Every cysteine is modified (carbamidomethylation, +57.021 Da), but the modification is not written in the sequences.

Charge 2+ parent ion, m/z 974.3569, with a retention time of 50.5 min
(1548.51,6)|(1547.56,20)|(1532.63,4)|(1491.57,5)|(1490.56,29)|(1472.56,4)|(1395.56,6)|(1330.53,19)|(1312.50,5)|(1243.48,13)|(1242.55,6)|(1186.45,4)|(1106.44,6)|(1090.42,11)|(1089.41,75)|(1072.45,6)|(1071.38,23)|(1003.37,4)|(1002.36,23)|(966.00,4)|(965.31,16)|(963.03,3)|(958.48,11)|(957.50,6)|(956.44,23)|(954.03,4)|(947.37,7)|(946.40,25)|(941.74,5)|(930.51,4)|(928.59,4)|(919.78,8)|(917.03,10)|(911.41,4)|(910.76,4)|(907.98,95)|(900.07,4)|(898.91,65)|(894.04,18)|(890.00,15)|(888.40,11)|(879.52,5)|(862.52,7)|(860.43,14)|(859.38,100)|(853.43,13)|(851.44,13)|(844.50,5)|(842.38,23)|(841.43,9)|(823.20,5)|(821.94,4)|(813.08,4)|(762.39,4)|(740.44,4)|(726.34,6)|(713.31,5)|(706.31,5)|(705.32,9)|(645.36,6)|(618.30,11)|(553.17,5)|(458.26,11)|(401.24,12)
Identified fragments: 401.24 (y4) | 458.26 (y5) | 618.30 (y6) | 705.32 (y7) | 762.39 (y8) | 859.38 (y9) | 946.40 (y10) | 1106.44 (y11) | 1395.56 (y13) | 1532.63 (y14) | 888.40 (y16^2+) | 553.17 (b5) | 713.31 (b6) | 842.38 (b7) | 1002.36 (b8) | 1089.41 (b9) | 1186.45 (b10) | 1243.48 (b11) | 1330.53 (b12) | 1490.56 (b13) | 1547.56 (b14) | 907.98 (b17^2+) | 841.43 (y9-18) | 1071.38 (b9-18) | 1312.50 (b12-18) | 1472.56 (b13-18) | 898.91 (b17-18^2+) | 965.31 (prec-18^2+) | 706.31 (y7 M+1) | 860.43 (y9 M+1) | 947.37 (y10 M+1) | 1003.37 (b8 M+1) | 1072.45 (b9-18 M+1) | 1090.42 (b9 M+1) | 1491.57 (b13 M+1) | 1548.51 (b14 M+1)
Interpretation: GDGWHCECSPGSCGPGLD, probability 99%
Precursor mass error: +0.5 ppm
Backbone bonds with an ion: 13 of 17
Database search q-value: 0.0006
From protein: Uromodulin (UMOD, P07911)
Protein's organism: Homo sapiens
Cleavage: one end was not made by the enzyme

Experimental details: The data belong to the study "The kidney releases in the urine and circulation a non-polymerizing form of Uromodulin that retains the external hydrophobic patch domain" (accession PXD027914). Material from Homo sapiens was analysed. Immunoprecipitation with anti-THP+EHP antibody; urea denaturation, TCEP reduction, chloroacetamide alkylation, PNGase F deglycosylation, trypsin/LysC or chymotrypsin digestion, C18 cleanup; Orbitrap Fusion Lumos (CID or EThcD) or Exploris 480 with FAIMS. Sample conditions: method: Orbitrap Fusion Lumos, trypsin digest, CID. Protease: trypsin. Peptide fragmentation: CID. Fragment tolerance: 0.5 m/z.